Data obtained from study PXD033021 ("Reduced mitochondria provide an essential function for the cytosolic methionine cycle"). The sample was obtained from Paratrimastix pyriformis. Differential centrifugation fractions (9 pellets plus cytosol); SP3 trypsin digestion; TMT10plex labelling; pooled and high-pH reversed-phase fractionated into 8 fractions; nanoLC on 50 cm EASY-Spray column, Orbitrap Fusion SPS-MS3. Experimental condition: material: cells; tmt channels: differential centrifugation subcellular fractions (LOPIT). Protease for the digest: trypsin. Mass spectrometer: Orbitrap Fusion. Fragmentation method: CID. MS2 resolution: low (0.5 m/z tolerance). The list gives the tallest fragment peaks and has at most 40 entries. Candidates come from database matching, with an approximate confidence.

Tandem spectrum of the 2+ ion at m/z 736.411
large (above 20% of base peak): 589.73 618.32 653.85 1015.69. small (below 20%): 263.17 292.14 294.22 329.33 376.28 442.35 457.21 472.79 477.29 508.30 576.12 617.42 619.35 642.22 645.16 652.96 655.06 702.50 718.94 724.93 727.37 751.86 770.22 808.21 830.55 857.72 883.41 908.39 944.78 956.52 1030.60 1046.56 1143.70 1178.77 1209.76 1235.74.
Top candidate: [+229.1629]-VLFLQGGAYGAF, 0.99
Matched intensity: 26%
Protein match: Phosphoserine aminotransferase (PAPYR_1542, A0ABQ8URU9)
Position in protein: 73-84
Taxon: Paratrimastix pyriformis
Labelled peaks:
b8: 1015.69
b9: 1178.77
b5: 830.55
y4: 457.21
p-H2O^2: 727.37
y7: 642.22
b4: 702.50
b2: 442.35
y8: 770.22
y3: 294.22
y9: 883.41
y10: 1030.60
b7: 944.78
b10: 1235.74
b1: 329.33